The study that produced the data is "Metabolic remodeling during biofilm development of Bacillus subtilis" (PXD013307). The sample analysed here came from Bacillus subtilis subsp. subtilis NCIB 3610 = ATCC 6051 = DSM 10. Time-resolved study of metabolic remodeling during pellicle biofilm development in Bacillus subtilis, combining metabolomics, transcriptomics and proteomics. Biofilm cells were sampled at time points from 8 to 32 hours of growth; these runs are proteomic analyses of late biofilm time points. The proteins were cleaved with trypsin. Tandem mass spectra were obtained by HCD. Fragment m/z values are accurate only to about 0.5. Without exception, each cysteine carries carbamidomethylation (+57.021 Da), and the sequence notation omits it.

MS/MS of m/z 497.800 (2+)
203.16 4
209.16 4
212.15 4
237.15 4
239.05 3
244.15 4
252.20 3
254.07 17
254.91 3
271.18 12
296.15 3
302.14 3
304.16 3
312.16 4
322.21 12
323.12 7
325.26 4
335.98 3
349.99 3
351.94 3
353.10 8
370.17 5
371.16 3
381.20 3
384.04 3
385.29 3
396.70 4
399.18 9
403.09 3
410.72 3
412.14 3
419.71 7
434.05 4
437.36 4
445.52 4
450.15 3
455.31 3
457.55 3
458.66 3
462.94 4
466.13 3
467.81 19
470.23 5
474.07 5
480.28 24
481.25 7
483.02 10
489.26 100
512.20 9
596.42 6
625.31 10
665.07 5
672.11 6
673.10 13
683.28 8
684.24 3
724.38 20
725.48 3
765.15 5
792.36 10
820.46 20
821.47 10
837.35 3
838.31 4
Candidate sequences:
1. NRVILSHR [0.99]
Formula: C42H75N17O11; Monoisotopic mass: 993.5832 Da; Matched intensity: 30%; Species: Bacillus subtilis; Precursor neutral mass: 993.585 Da; Residues whose order the peaks leave open: N1-R2
Ion assignments: 724.38 [y6] | 820.46 [b7] | 254.07 [b2-NH3] | 271.18 [b2] | 821.47 [b7 M+1] | 625.31 [y5] | 399.18 [y3] | 512.20 [y4] | 353.10 [b3-NH3] | 683.28 [b6] | 596.42 [b5] | 370.17 [b3] | 312.16 [y2] | 466.13 [b4-NH3] | 725.48 [y6 M+1] | 684.24 [b6 M+1] | 381.20 [y3-H2O]